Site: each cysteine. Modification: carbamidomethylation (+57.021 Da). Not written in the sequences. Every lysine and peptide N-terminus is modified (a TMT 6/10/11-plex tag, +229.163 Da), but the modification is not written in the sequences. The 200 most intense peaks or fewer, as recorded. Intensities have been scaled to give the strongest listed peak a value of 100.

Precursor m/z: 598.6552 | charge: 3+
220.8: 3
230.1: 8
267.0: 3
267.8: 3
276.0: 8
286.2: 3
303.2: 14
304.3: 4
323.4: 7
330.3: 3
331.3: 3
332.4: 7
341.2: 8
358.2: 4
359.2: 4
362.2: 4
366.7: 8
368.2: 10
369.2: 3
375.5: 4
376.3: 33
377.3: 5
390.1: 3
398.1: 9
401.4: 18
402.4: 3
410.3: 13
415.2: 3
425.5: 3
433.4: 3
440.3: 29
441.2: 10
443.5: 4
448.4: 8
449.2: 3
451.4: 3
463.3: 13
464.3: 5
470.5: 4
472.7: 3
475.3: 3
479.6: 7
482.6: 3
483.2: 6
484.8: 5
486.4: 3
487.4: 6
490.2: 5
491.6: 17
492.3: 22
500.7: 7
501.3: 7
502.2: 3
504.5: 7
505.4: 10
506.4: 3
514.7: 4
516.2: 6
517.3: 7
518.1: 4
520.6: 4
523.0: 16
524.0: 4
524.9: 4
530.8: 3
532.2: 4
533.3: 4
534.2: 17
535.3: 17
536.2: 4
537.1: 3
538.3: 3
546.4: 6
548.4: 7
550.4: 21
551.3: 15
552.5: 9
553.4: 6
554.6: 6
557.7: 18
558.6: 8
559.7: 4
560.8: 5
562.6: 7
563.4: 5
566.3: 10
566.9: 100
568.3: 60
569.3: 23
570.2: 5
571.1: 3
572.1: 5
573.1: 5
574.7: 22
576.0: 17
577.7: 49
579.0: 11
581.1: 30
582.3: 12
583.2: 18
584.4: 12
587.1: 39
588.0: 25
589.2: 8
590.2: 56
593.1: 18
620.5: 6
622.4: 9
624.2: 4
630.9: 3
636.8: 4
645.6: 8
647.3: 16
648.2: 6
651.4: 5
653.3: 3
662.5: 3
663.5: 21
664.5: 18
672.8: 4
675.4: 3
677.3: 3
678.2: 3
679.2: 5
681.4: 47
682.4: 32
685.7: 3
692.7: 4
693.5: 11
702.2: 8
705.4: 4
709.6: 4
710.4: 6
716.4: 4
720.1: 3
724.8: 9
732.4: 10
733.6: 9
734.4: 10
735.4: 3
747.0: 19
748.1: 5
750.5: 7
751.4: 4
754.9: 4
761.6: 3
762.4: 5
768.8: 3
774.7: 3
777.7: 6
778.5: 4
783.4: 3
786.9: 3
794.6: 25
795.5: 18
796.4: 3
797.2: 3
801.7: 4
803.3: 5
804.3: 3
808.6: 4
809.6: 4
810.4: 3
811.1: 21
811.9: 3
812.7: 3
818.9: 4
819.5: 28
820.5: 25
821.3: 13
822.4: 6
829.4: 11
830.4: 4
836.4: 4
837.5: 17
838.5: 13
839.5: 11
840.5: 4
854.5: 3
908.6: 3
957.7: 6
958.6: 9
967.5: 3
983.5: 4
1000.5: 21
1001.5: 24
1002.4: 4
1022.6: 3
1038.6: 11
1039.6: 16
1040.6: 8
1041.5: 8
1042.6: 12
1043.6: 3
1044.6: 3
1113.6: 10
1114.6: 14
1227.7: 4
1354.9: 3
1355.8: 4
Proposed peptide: AFSQSSYLIQHQR
Match confidence: confident
Chemical formula: C77[13C]4H125N22[15N]O23 | Precursor mass error: +0.8 ppm | Explained intensity: 20% | Backbone bonds with an ion: 9 of 12 | Protein match: Endothelial zinc finger protein induced by tumor necrosis factor alpha (ZNF71, Q9NQZ8) | Location: 334-346 | Taxon: Homo sapiens | Order not fixed by the main ion series: A1-F2, S3-Q4, Q12-R13
Interpreted peaks: y4 = 568.3, y5 = 681.4, y3 = 440.3, y6 = 794.6, y4 M+1 = 569.3, b4 or y5-H2O = 663.5, b7 = 1000.5, b6 = 837.5, y8²⁺ = 523.0, y9-NH3 = 1114.6, y2 = 303.2, b6-H2O²⁺ = 410.3, b5-H2O = 732.4, y9²⁺ = 566.3, b8 = 1113.6, y3 M+1 = 441.2, y6²⁺ = 398.1, b2 = 448.4, b5 = 750.5, y7 = 957.7, b5 M+1 = 751.4, y8 = 1044.6, b2 M+1 = 449.2

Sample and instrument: The sample was sourced from Homo sapiens. Recorded for this sample: run type: fraction series; strain: Jurkat; material: cells; health: T-cell acute lymphoblastic leukemia cell line; time: 4 hours; tmt channels: vehicle (DMSO) x3, ALV1 1 µM, ALV2 1 µM; fraction: 22. Proteolysis: trypsin. Mass spectrometer Orbitrap Fusion Lumos, fragmentation CID. Fragment masses are of low resolution, good to about 0.5 m/z.